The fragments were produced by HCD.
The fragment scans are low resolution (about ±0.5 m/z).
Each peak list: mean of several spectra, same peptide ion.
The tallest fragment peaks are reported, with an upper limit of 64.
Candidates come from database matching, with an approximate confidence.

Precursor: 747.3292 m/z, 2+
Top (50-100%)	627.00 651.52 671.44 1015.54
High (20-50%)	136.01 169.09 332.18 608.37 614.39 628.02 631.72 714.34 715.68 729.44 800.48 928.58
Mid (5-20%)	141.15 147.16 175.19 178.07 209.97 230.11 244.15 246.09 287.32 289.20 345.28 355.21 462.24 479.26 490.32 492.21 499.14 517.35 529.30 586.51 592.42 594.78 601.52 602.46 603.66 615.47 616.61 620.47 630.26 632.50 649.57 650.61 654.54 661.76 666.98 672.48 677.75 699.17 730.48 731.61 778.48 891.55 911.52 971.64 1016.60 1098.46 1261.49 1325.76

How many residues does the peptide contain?
A total of 14 residues.

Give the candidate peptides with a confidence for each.
PAYM(+15.99)SQEGPPMGGR
Confidence in the match: 99%

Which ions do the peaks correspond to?
136.01 Imm-Y, 141.15 a2, 169.09 b2, 175.19 y1, 289.20 y3, 332.18 b3, 479.26 b4, 517.35 y5, 614.39 y6, 615.47 y6 M+1, 671.44 y7, 672.48 y7 M+1, 699.17 y13 2+, 800.48 y8, 911.52 y9-NH3, 928.58 y9, 1015.54 y10, 1016.60 y10 M+1, 1325.76 y12

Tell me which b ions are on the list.
b2, b3 and b4.

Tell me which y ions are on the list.
y1, y3, y5, y6, y7, y8, y9, y10, y12 and y13.